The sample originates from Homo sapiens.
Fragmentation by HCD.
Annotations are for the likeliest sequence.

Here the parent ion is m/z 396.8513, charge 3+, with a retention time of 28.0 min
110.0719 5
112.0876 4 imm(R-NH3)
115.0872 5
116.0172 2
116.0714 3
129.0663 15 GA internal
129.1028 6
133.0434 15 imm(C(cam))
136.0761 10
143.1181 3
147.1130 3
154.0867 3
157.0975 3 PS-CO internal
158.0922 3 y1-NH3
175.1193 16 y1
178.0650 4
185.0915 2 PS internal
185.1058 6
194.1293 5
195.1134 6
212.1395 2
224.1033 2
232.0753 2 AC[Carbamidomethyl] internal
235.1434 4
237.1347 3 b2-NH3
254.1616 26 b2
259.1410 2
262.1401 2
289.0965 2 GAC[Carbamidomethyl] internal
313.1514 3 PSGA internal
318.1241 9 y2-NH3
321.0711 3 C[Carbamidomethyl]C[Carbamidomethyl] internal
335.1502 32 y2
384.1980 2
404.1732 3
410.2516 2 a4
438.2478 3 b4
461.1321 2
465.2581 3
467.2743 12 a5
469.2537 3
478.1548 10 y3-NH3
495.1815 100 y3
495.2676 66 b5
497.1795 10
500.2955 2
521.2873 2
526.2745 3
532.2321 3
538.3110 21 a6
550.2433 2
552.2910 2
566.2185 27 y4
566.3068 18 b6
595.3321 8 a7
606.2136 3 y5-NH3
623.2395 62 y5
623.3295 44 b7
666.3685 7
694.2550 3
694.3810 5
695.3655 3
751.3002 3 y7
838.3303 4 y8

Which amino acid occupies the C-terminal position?
R = arginine.

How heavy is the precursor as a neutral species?
M = (m/z − 1.00728) × 3 = 1187.532 Da.

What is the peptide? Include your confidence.
1. PRPSGAGAC[Carbamidomethyl]C[Carbamidomethyl]R - 0.99

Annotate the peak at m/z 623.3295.
m/z 623.3295 is labelled b7, which refers to the first 7 residues (PRPSGAG), charge 1+.

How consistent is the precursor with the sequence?
Calc. m/z 396.8502, error +2.8 ppm.

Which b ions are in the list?
b2, b4, b5, b6 and b7.